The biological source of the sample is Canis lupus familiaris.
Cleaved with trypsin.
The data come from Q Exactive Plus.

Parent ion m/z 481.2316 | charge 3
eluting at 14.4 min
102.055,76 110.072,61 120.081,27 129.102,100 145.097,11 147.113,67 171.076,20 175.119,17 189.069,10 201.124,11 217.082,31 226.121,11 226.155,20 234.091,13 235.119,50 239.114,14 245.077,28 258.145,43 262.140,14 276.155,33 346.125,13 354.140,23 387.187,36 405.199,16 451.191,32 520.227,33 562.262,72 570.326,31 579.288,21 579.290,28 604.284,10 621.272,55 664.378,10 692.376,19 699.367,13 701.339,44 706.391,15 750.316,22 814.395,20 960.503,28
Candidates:
1) KPHTDLETDEEK - almost certain, 99%
PTMs: none | Chemical formula: C60H96N16O25 | Error: -0.2 ppm | Neutral mass: 1440.673 Da | Residues whose order the peaks leave open: K1-P2, H3-D5
Explained peaks: Imm-E (102.055) | Imm-H (110.072) | y1-H2O (129.102) | y1 (147.113) | internal TD (217.082) | b2 (226.155) | internal PH (235.119) | internal HT (239.114) | internal DE (245.077) | y2-H2O (258.145) | y2 (276.155) | internal ETD (346.125) | internal HTD (354.140) | y3-H2O (387.187) | y3 (405.199) | internal PHTD (451.191) | y4 (520.227) | b5-NH3 (562.262) | b5 (579.288) | y5 (621.272) | a6 (664.378) | b6 (692.376) | y6 (750.316)